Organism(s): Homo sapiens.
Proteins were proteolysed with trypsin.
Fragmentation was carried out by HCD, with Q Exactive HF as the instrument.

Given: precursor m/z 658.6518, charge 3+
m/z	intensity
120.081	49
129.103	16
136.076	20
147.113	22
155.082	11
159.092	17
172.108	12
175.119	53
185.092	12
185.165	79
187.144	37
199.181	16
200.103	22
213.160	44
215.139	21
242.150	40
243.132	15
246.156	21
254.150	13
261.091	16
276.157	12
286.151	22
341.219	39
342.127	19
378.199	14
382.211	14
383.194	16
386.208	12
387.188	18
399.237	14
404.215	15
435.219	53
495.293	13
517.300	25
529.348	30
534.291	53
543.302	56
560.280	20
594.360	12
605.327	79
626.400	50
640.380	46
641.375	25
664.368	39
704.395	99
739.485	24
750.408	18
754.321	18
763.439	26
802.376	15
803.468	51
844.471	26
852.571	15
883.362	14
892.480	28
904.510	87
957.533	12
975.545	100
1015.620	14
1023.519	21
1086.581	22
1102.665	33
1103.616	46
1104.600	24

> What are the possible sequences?
QAFTPSSTMMEVFLQEK
Match confidence: 0.99
Next best: n/a

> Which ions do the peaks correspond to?
120.081: imm(F)
129.103: y1-H2O
147.113: y1
172.108: a2
200.103: b2
276.157: y2
386.208: y3-H2O
387.188: y3-NH3
404.215: y3
517.300: y4
664.368: y5
763.439: y6
802.376: b8-H2O
892.480: y7
1023.519: y8
Apparently also in the isolation window: VLQATVVAVGSGSK (2+), giving b2 213.160, b3 341.219, y4 378.199, y5 435.219, y6 534.291, y7 605.327, y8 704.395, y9 803.468, y10 904.510, y11 975.545, y12 1103.616